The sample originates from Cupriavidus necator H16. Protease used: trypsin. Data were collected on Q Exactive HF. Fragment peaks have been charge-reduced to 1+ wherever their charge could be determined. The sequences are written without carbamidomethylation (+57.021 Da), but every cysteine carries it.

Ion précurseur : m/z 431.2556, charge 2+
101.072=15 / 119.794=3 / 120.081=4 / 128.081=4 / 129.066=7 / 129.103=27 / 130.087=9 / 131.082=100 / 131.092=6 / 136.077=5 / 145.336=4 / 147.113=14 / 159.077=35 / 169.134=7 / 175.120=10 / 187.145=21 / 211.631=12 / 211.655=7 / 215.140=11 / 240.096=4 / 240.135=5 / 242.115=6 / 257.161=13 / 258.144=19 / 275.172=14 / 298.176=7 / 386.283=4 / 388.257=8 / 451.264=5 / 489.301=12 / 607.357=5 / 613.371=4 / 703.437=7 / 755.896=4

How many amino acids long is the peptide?
A total of 8 residues.

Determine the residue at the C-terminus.
K = lysine.

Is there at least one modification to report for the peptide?
No.

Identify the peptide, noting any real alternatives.
1. SATLTIQK - almost certain, 99%

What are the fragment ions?
- 131.082: a2
- 159.077: b2
- 129.103: y1-H2O
- 187.145: internal TL-CO
- 258.144: y2-NH3
- 101.072: imm Q
- 147.113: y1
- 275.172: y2
- 257.161: y2-H2O
- 489.301: y4
- 215.140: internal TL
- 130.087: y1-NH3
- 388.257: y3
- 703.437: y6
- 242.115: b3-H2O

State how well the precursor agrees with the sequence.
Error in ppm: -0.1 (calculated m/z 431.2556).